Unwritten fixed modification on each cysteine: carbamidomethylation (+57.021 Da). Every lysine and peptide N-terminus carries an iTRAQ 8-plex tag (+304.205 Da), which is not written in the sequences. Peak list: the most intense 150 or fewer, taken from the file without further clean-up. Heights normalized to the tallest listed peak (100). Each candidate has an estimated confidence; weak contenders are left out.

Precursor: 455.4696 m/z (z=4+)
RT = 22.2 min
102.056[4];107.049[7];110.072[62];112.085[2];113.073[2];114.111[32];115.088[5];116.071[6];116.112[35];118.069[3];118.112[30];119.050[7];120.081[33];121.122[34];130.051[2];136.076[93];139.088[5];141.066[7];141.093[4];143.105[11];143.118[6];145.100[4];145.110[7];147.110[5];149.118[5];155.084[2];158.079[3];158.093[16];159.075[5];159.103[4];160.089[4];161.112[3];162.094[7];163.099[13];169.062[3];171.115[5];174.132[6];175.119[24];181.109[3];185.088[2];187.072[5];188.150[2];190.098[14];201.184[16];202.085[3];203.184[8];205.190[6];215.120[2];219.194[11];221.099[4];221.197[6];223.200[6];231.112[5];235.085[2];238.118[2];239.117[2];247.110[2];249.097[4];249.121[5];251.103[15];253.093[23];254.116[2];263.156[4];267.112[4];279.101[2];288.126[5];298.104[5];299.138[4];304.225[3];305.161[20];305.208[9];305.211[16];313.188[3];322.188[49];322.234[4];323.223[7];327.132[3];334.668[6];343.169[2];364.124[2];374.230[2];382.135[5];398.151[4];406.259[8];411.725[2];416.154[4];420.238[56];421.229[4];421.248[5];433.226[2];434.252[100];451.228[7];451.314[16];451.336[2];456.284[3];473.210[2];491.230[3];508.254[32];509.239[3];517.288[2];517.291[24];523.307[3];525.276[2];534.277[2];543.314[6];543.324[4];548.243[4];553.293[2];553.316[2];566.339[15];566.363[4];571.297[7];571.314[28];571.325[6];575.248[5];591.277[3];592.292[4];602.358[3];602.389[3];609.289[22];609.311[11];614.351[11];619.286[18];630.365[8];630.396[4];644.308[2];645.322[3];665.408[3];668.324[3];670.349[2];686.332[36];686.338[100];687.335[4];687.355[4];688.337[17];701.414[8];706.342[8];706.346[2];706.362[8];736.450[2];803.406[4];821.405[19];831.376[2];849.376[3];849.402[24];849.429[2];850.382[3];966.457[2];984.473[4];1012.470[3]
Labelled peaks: y1 = 175.119, y2 = 322.188, y3 = 451.228, y4 = 508.254, y5 = 609.289, y6 = 706.342, b1 = 434.252, b2 = 571.314, b3 = 686.338, b4 = 849.402, b5 = 1012.470, y1-NH3 = 158.093, y2-NH3 = 305.161, y3-H2O = 433.226, y4-NH3 = 491.230, y5-H2O = 591.277, y6-H2O = 688.337, b2-H2O = 553.293, b3-H2O = 668.324, b3-H2O++ = 334.668, b4-H2O = 831.376, a1 = 406.259, a2 = 543.314, a4 = 821.405, a5 = 984.473, TG-H2O internal = 141.066, TG internal = 159.075, GE-H2O internal = 169.062, GE internal = 187.072, HD internal = 253.093, YY-CO internal = 299.138, YY internal = 327.132, HDY internal = 416.154, immonium E = 102.056, immonium H = 110.072, immonium R-NH3 = 112.085, immonium Y = 136.076, intact tag = 305.211, reporter ion = 114.111, reporter ion = 116.112, reporter ion = 118.112, reporter ion = 121.122, b3 iso1 = 687.335
Matches:
1) EHDYYTPTGEFR (confident)
Modifications: only the fixed ones
Calculated mass: 1817.8527 Da
Intensity explained: 57%
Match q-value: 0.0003
Protein: Dolichyl-diphosphooligosaccharide--protein glycosyltransferase subunit STT3A (STT3A, A0ABI7XW83)
Protein positions: 614-625
Species: Felis catus
Observed mass: 1817.849 Da
Order not fixed by the main ion series: none

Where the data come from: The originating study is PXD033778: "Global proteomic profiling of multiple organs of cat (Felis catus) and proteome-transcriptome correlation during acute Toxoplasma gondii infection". The sample analysed here came from Felis catus. The digesting enzyme was trypsin. Recorded on TripleTOF 5600.